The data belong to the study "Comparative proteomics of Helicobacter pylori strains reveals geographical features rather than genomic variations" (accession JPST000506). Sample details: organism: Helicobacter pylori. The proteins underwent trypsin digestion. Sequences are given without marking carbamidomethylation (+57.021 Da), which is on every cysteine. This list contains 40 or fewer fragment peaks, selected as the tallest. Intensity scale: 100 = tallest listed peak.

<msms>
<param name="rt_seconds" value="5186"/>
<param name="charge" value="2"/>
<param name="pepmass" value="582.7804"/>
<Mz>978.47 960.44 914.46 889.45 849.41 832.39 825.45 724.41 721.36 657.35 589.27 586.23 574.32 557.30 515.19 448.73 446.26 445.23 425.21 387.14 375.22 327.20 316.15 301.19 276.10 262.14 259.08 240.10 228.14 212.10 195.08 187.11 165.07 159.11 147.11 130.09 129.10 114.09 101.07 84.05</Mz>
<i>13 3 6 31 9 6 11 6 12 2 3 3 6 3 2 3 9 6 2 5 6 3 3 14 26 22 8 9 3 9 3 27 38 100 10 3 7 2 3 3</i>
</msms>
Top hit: SVEQM[Oxidation]QALDK
Match confidence: very strong
Lower-ranked matches: none in contention
Mods: oxidation on M5; Calculated mass: 1163.5492 Da; Precursor error: -2.6 ppm; Intensity explained: 63%; Bonds covered: 8 of 9; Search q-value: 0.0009; Protein: Adenylate kinase (adk, P56104); Protein positions: 92-101; Observed mass: 1163.546 Da; Stretches of unproven order: S1-V2
Peak identities: 147.11 is y1, 262.14 is y2, 375.22 is y3, 446.26 is y4, 574.32 is y5, 721.36 is y6, 849.41 is y7, 425.21 is y7^2, 978.47 is y8, 187.11 is b2, 316.15 is b3, 129.10 is y1-H2O, 130.09 is y1-NH3, 557.30 is y5-NH3, 832.39 is y7-NH3, 914.46 is y8-CH4SO, 960.44 is y8-H2O, 159.11 is a2, 276.10 is int QM[Oxidation], 84.05 is imm E-H2O, 101.07 is imm Q